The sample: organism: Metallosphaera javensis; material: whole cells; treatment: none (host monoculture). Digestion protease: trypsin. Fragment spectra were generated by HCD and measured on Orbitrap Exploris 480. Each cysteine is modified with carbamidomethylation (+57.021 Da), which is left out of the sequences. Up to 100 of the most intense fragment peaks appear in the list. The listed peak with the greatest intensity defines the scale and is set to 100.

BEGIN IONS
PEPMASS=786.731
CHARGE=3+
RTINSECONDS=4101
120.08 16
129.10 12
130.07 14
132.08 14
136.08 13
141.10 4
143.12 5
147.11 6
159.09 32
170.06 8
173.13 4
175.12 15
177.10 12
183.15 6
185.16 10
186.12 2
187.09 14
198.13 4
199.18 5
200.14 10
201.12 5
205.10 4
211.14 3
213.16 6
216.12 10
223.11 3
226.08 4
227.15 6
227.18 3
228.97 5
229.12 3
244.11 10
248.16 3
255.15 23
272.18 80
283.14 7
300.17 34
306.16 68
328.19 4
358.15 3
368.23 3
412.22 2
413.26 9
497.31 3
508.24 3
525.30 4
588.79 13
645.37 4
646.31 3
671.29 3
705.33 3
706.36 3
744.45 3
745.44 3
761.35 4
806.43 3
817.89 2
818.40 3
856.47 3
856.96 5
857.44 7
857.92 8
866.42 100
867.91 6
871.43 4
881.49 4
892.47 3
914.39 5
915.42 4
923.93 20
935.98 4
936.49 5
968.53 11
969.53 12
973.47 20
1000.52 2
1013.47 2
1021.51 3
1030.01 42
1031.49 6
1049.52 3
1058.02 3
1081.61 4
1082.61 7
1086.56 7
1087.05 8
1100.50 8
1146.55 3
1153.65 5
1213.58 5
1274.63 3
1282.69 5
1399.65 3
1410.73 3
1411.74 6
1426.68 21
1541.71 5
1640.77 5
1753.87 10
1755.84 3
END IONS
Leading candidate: WILVDPLTEDSVRENGIDMR - 99%
Elemental formula: C102H164N28O34S | Theoretical neutral mass: 2357.1685 Da | Bond coverage: 12 of 19 | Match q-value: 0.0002 | Residues whose order the peaks leave open: T8-E9, S11-E14, N15-D18
Labelled peaks: {"175.12": "y1", "306.16": "y2", "705.33": "y6", "588.79": "y10^2", "646.31": "y11^2", "761.35": "y13^2", "817.89": "y14^2", "866.42": "y15^2", "923.93": "y16^2", "973.47": "y17^2", "1030.01": "y18^2", "1086.56": "y19^2", "300.17": "b2", "413.26": "b3", "857.92": "y15-NH3^2", "915.42": "y16-NH3^2", "1021.51": "y18-NH3^2", "272.18": "a2", "183.15": "PL-CO internal", "185.16": "LV-CO internal", "201.12": "ID-CO internal", "211.14": "PL internal", "213.16": "LV internal", "229.12": "ID internal", "328.19": "LVD internal", "159.09": "imm. W"}